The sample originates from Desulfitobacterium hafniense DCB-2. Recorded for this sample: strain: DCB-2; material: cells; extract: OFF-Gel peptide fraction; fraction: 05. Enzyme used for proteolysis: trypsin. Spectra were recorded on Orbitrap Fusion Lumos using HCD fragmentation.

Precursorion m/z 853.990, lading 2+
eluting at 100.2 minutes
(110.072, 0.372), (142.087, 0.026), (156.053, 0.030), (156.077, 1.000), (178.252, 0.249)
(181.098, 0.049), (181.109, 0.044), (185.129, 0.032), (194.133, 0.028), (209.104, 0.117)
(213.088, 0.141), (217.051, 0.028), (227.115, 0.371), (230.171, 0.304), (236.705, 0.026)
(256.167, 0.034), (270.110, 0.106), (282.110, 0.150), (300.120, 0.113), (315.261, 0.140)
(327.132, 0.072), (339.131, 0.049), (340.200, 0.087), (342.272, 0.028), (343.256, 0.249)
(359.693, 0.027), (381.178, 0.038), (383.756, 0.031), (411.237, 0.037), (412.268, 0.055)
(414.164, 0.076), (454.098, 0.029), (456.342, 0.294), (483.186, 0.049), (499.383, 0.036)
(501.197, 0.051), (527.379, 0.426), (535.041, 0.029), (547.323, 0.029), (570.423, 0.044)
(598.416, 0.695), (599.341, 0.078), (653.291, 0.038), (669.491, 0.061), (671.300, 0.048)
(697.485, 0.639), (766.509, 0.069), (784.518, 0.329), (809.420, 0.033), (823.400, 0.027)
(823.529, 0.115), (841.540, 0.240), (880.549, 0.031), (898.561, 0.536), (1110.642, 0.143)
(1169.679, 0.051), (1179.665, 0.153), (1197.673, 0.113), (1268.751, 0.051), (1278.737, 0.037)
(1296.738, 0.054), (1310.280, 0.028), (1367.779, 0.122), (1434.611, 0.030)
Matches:
- (tmt)-ILAAVSGGPDSVALAH 99%
Chemical formula: C73[13C]4H128N19[15N]O23 | Backbone bonds with an ion: 14 of 15 | From protein: tRNA(Ile)-lysidine synthase (tilS, B8FZC9) | Location: 20-35 | Peptide ends: one end was not made by the enzyme
Fragment annotation: H immonium 110.072; y1 156.077; LA internal 185.129; y2-H2O 209.104; PD internal 213.088; y2 227.115; intact tag 230.171; LAA internal 256.167; GPD internal 270.110; PDS-H2O internal 282.110; PDS internal 300.120; a1 315.261; GGPD internal 327.132; y3 340.200; b1 343.256; y4 411.237; b2 456.342; a3 499.383; b3 527.379; a4 570.423; b4 598.416; a5 669.491; b5 697.485; b6-H2O 766.509; b6 784.518; y8 809.420; b7-H2O 823.529; b7 841.540; b8-H2O 880.549; b8 898.561; b10 1110.642; a11 1169.679; b11-H2O 1179.665; b11 1197.673; a12 1268.751; b12-H2O 1278.737; b12 1296.738; b13 1367.779